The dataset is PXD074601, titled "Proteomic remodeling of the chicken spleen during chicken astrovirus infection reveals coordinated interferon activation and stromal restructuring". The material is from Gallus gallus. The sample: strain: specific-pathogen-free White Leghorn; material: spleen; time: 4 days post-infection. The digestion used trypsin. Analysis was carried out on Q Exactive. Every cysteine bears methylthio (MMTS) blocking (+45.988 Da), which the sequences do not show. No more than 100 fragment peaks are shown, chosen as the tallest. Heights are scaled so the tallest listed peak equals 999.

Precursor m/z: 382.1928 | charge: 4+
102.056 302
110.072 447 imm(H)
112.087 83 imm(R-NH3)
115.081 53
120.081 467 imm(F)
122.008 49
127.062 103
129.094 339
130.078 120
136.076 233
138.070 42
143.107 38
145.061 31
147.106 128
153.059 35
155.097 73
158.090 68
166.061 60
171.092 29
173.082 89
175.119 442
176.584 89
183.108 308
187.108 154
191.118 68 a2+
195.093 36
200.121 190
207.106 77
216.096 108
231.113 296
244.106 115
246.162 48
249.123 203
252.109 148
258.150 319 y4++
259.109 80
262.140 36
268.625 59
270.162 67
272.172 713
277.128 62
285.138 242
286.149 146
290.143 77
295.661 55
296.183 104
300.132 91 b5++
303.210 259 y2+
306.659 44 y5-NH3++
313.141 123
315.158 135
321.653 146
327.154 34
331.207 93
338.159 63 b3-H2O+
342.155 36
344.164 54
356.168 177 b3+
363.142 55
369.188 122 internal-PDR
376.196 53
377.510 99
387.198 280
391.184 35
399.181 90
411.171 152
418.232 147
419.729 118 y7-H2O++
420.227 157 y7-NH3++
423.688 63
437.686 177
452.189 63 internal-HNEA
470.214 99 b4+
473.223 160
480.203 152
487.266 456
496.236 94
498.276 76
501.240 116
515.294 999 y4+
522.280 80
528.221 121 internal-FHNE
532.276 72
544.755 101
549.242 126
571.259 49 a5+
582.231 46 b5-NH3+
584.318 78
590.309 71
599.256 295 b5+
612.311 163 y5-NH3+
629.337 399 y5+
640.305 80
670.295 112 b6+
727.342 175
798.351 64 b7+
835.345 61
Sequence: AFHNEAQVNPDRK
Conf.: 0.99
Modified residues: none
Formula: C65H100N22O21
Mass error: -0.8 ppm
Bonds covered: 8 of 12
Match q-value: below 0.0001
From protein: T-complex protein 1 subunit alpha (TCP1, Q5ZMG9)
Location: 472-484